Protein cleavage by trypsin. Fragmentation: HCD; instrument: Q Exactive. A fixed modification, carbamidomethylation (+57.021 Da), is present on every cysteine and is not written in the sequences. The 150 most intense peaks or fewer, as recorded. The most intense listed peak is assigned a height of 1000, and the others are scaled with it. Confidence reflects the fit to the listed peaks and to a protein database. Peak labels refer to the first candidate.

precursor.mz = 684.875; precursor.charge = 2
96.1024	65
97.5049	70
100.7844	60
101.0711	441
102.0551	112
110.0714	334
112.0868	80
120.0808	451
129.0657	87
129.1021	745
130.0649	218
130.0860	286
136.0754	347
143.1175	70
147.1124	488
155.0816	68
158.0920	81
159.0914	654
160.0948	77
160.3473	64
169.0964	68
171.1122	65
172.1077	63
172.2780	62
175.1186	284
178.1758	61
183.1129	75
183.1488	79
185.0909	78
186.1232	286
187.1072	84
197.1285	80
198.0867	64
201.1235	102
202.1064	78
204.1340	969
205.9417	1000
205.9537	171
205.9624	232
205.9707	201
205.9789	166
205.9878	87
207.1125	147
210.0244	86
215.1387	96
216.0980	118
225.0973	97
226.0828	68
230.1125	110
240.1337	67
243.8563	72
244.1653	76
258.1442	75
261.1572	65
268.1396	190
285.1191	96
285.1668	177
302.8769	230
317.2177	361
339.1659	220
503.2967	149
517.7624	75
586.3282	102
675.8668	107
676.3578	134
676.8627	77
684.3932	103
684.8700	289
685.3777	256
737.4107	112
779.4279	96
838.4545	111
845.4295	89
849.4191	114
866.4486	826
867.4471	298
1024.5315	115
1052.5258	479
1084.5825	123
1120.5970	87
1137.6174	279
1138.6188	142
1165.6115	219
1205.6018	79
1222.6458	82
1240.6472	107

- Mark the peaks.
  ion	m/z
y1 +K	147.1124
y2 +G	204.1340
y3 +I	317.2177
y4 +W	503.2967
y10	1084.5825
b2 +QR	285.1668
b7	737.4107
b8 +E	866.4486
b9 +W	1052.5258
b10 +I	1165.6115
y1-H2O	129.1021
y1-NH3	130.0860
y2-H2O	186.1232
y2-NH3	187.1072
b2-NH3	268.1396
b8-NH3	849.4191
b9-H2O++	517.7624
b11-NH3	1205.6018
a1	101.0711
a8	838.4545
a9	1024.5315
a10	1137.6174
precursor-H2O++	675.8668
precursor-NH3++	676.3578
precursor++	684.8700
internal GL-CO	143.1175
internal PG	155.0816
internal GL	171.1122
imm(E)	102.0551
imm(R-NH3)	112.0868
imm(W)	159.0914
imm(W) iso1	160.0948
precursor-NH3++ iso1	676.8627
precursor++ iso1	685.3777
b8 iso1	867.4471
a10 iso1	1138.6188

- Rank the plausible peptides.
  QRPGQGLEWIGK
Posterior probability: 99%

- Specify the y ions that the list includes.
  y1, y2, y3, y4 and y10.

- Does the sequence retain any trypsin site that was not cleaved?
  No.

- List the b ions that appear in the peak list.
  b2, b7, b8, b9 and b10.

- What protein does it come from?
  Ig-like domain-containing protein (Q9D8L4), residues 58 to 69; it is shared, with other genes numbering 1.